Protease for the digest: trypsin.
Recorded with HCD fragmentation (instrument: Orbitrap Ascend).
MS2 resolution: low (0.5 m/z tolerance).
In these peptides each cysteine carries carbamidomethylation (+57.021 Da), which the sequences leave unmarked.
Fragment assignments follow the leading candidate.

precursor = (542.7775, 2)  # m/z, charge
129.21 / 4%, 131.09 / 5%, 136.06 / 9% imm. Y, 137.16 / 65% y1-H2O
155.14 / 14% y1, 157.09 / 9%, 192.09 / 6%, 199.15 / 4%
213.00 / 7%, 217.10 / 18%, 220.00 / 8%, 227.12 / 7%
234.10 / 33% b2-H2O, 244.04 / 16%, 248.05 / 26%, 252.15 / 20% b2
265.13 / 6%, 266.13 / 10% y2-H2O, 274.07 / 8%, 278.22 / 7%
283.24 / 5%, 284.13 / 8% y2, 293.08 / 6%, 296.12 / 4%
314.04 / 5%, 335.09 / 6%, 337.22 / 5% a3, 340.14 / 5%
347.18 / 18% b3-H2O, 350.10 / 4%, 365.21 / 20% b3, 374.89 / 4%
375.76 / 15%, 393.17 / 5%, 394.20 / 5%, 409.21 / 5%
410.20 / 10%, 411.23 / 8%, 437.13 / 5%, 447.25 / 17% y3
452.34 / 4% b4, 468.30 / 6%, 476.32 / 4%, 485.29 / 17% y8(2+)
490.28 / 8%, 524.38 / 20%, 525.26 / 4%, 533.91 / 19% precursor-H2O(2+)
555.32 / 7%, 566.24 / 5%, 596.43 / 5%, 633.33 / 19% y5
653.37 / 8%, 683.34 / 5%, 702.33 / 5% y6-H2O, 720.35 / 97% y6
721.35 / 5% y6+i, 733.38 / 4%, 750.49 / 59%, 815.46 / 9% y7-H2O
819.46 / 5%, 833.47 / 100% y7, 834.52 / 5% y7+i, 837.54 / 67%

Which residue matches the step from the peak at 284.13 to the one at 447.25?
With a residue mass of 163.06, tyrosine (Y) matches the gap of 163.12.

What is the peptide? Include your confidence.
DK[Label:13C(6)15N(2)]LSGEYEK[Label:13C(6)15N(2)] [99%]